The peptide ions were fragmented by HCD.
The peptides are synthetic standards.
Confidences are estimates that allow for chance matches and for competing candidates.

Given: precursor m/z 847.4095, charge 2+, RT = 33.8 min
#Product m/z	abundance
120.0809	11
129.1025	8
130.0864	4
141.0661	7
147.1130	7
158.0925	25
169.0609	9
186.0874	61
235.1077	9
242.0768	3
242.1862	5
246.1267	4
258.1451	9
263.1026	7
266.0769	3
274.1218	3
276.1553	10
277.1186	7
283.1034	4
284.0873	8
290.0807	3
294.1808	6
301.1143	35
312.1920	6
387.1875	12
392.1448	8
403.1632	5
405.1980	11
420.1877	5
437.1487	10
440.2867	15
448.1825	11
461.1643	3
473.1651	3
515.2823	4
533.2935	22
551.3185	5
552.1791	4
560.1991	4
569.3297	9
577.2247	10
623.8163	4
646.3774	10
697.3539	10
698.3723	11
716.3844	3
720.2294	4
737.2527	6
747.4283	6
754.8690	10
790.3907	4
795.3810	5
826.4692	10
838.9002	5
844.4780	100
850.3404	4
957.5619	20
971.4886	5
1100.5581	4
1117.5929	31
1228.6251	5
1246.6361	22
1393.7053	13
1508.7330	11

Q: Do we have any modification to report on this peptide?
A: Yes, it is modified: carbamidomethylation on C6.

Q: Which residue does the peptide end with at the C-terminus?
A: Lysine, symbol K.

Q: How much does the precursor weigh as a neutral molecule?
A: Neutral mass: 1692.804 Da; formula: (m/z − 1.00728) × 2.

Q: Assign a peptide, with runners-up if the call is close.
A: NADFEC(+57.02)LPTLKEEK
Reliability: very high

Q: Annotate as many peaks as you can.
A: y(7) at 844.4780, b(2) at 186.0874, b(3) at 301.1143, y(9) at 1117.5929, a(2) at 158.0925, y(10) at 1246.6361, y(4) at 533.2935, y(8) at 957.5619, int PTLK at 440.2867, y(11) at 1393.7053, y(3)-H2O at 387.1875, immonium F at 120.0809, y(3) at 405.1980, y(12) at 1508.7330, int PTLKEE at 698.3723, b(4) at 448.1825, b(5) at 577.2247, y(7)-H2O at 826.4692, y(5) at 646.3774, y(11)++ at 697.3539, y(12)++ at 754.8690, int FEC(+57.02) at 437.1487, y(2) at 276.1553, int PTLKE at 569.3297, int DF-CO at 235.1077, b(2)-NH3 at 169.0609, y(2)-H2O at 258.1451, b(3)-NH3 at 284.0873, y(1)-H2O at 129.1025, int DFE at 392.1448, int FE at 277.1186, int DF at 263.1026, y(1) at 147.1130, int LPT at 312.1920, y(6) at 747.4283, b(6) at 737.2527, int LPT-H2O at 294.1808, precursor-NH3++ at 838.9002, y(10)-H2O at 1228.6251, int LK at 242.1862, int EC(+57.02)L at 403.1632, a(4) at 420.1877, y(9)-NH3 at 1100.5581, int DFEC(+57.02) at 552.1791, b(7) at 850.3404, y(13)++ at 790.3907, b(3)-H2O at 283.1034, y(10)++ at 623.8163, int C(+57.02)L-CO at 246.1267, b(6)-NH3 at 720.2294, b(5)-NH3 at 560.1991, y(1)-NH3 at 130.0864, y(4)-H2O at 515.2823, int EC(+57.02) at 290.0807, int C(+57.02)L at 274.1218

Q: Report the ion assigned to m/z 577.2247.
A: The m/z 577.2247 peak is b(5), meaning the first 5 residues (NADFE), charge 1+.